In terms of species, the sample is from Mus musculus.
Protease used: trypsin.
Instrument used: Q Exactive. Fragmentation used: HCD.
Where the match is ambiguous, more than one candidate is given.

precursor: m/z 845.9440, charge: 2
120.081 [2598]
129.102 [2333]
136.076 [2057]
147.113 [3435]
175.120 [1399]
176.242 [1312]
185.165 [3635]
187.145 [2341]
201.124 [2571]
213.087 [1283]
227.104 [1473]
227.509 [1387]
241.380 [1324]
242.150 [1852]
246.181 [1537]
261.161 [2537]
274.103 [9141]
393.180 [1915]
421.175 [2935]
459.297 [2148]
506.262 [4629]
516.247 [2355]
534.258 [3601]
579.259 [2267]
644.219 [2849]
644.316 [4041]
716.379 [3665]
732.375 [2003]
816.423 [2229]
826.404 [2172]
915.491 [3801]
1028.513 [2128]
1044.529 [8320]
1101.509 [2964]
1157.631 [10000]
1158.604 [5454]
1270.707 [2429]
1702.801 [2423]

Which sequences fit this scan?
TGDFLIEVNNENVVK
Probability: 99%

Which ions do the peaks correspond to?
- y10+, 1157.631
- b3+, 274.103
- y9+, 1044.529
- a5+, 506.262
- y8+, 915.491
- b5+, 534.258
- y1+, 147.113
- b4+, 421.175
- immonium F, 120.081
- int FL, 261.161
- y11+, 1270.707
- b5-H2O+, 516.247
- y1-H2O+, 129.102
- y7+, 816.423
- y4+, 459.297
- a4+, 393.180
- y2+, 246.181

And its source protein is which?
SH3 and multiple ankyrin repeat domains protein 2 (Shank2, Q80Z38), residues 302 to 316.

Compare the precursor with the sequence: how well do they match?
Calculated m/z 845.9360 implies an error of +9.5 ppm.